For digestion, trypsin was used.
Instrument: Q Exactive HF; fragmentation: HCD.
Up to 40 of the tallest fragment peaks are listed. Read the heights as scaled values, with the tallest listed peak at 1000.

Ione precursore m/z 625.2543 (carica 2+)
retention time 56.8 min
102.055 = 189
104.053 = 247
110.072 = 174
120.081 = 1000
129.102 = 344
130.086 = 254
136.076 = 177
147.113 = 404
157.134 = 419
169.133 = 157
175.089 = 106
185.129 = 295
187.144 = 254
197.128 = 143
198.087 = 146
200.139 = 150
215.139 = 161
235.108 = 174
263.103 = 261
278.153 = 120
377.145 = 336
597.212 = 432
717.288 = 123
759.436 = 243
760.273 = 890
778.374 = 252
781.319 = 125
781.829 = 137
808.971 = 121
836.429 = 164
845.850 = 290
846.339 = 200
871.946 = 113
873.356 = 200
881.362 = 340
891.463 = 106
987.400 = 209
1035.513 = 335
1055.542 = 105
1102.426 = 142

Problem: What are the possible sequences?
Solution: {"FDNLYCCRES": "99%"}

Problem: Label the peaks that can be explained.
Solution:
ion	m/z
imm. F	120.081
y6	760.273
y5	597.212
b3	377.145
b2	263.103
y8	987.400
y7	873.356
imm. E	102.055
imm. Y	136.076
a2	235.108
y9	1102.426

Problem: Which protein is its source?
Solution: Putative adenosylhomocysteinase 3 (Ahcyl2, Q68FL4), residues 370 to 379 (other genes whose proteins hold it: 1).

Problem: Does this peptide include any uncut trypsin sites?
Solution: It contains 1, located after R8.